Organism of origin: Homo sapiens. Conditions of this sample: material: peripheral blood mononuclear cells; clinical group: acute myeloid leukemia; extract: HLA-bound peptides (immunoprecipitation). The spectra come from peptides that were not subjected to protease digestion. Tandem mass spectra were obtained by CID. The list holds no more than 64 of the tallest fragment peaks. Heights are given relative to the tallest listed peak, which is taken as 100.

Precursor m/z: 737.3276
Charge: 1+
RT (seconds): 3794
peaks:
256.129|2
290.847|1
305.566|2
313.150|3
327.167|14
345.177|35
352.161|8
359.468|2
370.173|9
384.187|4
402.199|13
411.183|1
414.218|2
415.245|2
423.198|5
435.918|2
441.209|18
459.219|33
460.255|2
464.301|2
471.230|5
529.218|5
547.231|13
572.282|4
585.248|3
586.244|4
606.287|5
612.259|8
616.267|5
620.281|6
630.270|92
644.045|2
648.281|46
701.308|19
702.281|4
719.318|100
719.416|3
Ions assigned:
256.129 internal PGT
313.150 internal GPGT
327.167 y4-H2O
345.177 y4
384.187 y5-H2O
402.199 y5
441.209 y6-H2O
459.219 y6
529.218 b6-H2O
547.231 b6
606.287 y7
620.281 a7
630.270 b7-H2O
648.281 b7
719.318 prec-H2O
Plausible peptides:
- MFGGPGTA (confident)
Modified residues: none | Elemental formula: C32H48N8O10S | Mass error: -1.5 ppm | Matched intensity: 81% | Cleavages seen: 6 of 7